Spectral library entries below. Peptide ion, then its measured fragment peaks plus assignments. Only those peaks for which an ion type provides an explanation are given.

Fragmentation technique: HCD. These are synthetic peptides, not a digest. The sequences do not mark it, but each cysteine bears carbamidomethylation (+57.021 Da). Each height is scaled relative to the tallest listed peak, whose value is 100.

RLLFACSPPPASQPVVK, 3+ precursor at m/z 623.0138
[120.081,19][imm F] [129.102,11][y1-H2O]
[130.086,7][y1-NH3] [133.043,13][imm C(cam)]
[141.103,4][int PA-CO] [147.113,13][y1]
[157.097,7][int SP-CO] [167.118,7][int PP-CO]
[169.097,5][int PA] [169.134,7][int PV-CO]
[185.092,4][int SP] [195.112,8][int PP]
[197.128,12][int PV] [228.171,3][y2-H2O]
[246.181,16][y2] [253.165,4][b2-NH3]
[256.129,3][int PAS] [265.675,3][b4²⁺]
[266.149,4][int PPA] [296.197,8][int PVV]
[301.194,13][b5²⁺] [325.189,5][int QPV]
[363.203,4][int PPPA] [383.276,17][b3]
[384.187,17][int PASQ] [413.245,21][y8²⁺]
[442.302,54][y4] [461.772,60][y9²⁺]
[481.240,23][int PPASQ] [502.350,6][a4]
[510.298,18][y10²⁺] [513.318,3][b4-NH3]
[530.345,62][b4] [553.336,5][y5-NH3]
[573.387,16][a5] [578.293,13][int PPPASQ]
[580.308,8][int PASQPV] [601.383,44][b5]
[657.394,12][y6] [728.432,12][y7]
[733.418,14][a6] [761.413,23][b6]
[807.477,3][y8-H2O] [820.450,100][a7]
[825.483,83][y8] [830.434,49][b7-H2O]
[848.444,69][b7] [904.527,4][y9-H2O]
[905.513,3][y9-NH3] [922.535,70][y9]
[1019.585,15][y10]
Confidence: 99%

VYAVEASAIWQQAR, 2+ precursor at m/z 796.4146
[136.076,12][imm Y] [143.118,5][int AV-CO]
[171.112,6][int AV] [175.119,10][y1]
[229.118,6][int VE] [235.109,5][int YA]
[235.144,38][a2] [246.155,11][y2]
[263.139,51][b2] [300.155,11][int AVE]
[334.176,86][b3] [371.193,6][int AVEA]
[374.216,15][y3] [405.253,16][a4]
[433.245,15][b4] [463.218,19][int YAVE]
[485.246,5][y4-NH3] [502.273,33][y4]
[562.286,12][b5] [605.330,5][a6]
[633.324,9][b6] [656.839,4][y12-NH3²⁺]
[688.352,89][y5] [702.347,10][b7-H2O]
[720.356,4][b7] [773.379,9][b8-H2O]
[791.392,11][b8] [801.437,58][y6]
[872.472,43][y7] [904.481,10][b9]
[941.496,3][y8-H2O] [942.485,3][y8-NH3]
[959.506,81][y8] [1030.543,73][y9]
[1090.560,3][b10] [1159.586,100][y10]
[1258.654,33][y11] [1329.694,33][y12]
Confidence: 99%